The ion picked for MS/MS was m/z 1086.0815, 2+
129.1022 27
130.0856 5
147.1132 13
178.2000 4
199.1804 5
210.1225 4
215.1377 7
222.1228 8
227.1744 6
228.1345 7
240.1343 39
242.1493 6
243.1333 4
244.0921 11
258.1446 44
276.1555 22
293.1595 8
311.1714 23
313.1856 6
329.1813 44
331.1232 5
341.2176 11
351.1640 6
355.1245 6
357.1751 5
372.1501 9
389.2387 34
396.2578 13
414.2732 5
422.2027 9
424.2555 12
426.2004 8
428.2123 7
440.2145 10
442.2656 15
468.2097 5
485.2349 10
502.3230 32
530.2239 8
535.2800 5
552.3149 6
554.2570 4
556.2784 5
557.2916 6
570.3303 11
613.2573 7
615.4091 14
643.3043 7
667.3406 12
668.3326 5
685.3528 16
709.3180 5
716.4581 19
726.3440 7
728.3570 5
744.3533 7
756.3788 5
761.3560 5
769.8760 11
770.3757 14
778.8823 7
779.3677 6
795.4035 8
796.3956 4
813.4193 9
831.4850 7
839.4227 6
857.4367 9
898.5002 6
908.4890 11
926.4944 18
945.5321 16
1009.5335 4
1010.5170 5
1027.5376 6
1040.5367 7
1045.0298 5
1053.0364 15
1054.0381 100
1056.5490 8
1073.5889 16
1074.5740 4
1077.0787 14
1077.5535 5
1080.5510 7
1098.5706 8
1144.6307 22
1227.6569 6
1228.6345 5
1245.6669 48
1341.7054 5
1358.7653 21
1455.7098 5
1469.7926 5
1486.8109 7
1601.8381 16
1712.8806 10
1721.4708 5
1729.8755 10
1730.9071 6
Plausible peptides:
- EKAIQDQITAQNDTLLLEK, 99%
Elemental formula: C93H159N25O34; Theoretical neutral mass: 2170.1481 Da; Precursor error: +0.1 ppm; Explained intensity: 71%; Cleavages seen: 17 of 18; Order not fixed by the main ion series: E1-K2
Labelled peaks: 147.1132 -> y1 | 276.1555 -> y2 | 389.2387 -> y3 | 502.3230 -> y4 | 615.4091 -> y5 | 716.4581 -> y6 | 831.4850 -> y7 | 945.5321 -> y8 | 1073.5889 -> y9 | 1144.6307 -> y10 | 1245.6669 -> y11 | 1358.7653 -> y12 | 1486.8109 -> y13 | 1601.8381 -> y14 | 1729.8755 -> y15 | 258.1446 -> b2 | 329.1813 -> b3 | 442.2656 -> b4 | 570.3303 -> b5 | 685.3528 -> b6 | 813.4193 -> b7 | 926.4944 -> b8 | 1027.5376 -> b9 | 1098.5706 -> b10 | 1455.7098 -> b13 | 728.3570 -> b13^2 | 778.8823 -> b14^2 | 129.1022 -> y1-18 | 130.0856 -> y1-17 | 1056.5490 -> y9-17 | 1227.6569 -> y11-18 | 1228.6345 -> y11-17 | 1341.7054 -> y12-17 | 1469.7926 -> y13-17 | 1712.8806 -> y15-17 | 240.1343 -> b2-18 | 311.1714 -> b3-18 | 424.2555 -> b4-18 | 552.3149 -> b5-18 | 667.3406 -> b6-18 | 668.3326 -> b6-17 | 795.4035 -> b7-18 | 796.3956 -> b7-17 | 908.4890 -> b8-18 | 1009.5335 -> b9-18 | 1010.5170 -> b9-17 | 769.8760 -> b14-18^2 | 770.3757 -> b14-17^2 | 414.2732 -> a4 | 898.5002 -> a8 | 1077.0787 -> precursor-18^2 | 1077.5535 -> precursor-17^2 | 199.1804 -> internal LL-28 | 215.1377 -> internal IT | 227.1744 -> internal LL | 242.1493 -> internal IQ | 243.1333 -> internal LE | 244.0921 -> internal QD | 313.1856 -> internal AIQ | 331.1232 -> internal NDT | 357.1751 -> internal IQD | 372.1501 -> internal QDQ | 428.2123 -> internal AIQD | 485.2349 -> internal IQDQ

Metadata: Experimental condition: run type: standard. The fragments were produced by HCD. These are synthetic peptides, not a digest.